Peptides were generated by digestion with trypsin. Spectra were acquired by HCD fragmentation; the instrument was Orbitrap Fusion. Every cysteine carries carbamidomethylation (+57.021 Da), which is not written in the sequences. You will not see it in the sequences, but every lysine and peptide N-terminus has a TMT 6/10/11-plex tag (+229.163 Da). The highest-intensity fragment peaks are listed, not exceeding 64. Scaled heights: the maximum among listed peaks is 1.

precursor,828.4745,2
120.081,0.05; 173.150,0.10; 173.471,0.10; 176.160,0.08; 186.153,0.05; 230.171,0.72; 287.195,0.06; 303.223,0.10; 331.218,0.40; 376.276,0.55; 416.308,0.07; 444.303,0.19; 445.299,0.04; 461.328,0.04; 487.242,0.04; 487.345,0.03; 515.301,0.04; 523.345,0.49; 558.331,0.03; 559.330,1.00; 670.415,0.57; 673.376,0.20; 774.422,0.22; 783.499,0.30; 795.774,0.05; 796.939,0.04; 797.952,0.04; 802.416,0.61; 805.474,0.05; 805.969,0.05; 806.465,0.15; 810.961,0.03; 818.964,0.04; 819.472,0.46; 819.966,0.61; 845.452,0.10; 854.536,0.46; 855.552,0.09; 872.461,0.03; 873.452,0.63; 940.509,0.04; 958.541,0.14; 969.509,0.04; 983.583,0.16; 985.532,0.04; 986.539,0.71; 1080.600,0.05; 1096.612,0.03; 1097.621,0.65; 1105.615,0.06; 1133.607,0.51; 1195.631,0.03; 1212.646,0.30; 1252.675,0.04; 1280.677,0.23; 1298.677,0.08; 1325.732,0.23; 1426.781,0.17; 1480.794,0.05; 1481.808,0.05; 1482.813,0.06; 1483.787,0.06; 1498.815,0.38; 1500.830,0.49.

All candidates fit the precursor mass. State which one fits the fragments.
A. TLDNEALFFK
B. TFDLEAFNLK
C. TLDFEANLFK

The answer is TLDNEALFFK, option A.

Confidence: 0.99
Fragment assignments:
* 559.330 = b3
* 230.171 = intact tag
* 986.539 = b7
* 1097.621 = y7
* 873.452 = b6
* 802.416 = b5
* 819.966 = precursor-NH3^2
* 670.415 = y3
* 376.276 = y1
* 1133.607 = b8
* 523.345 = y2
* 819.472 = precursor-H2O^2
* 854.536 = y5
* 331.218 = b1
* 783.499 = y4
* 1212.646 = y8
* 1325.732 = y9
* 1280.677 = b9
* 774.422 = a5
* 673.376 = b4
* 444.303 = b2
* 983.583 = y6
* 958.541 = a7
* 303.223 = a1
* 416.308 = a2
* 1105.615 = a8
* 1080.600 = y7-NH3
* 120.081 = imm. F
* 1252.675 = a9
* 969.509 = b7-NH3
* 1195.631 = y8-NH3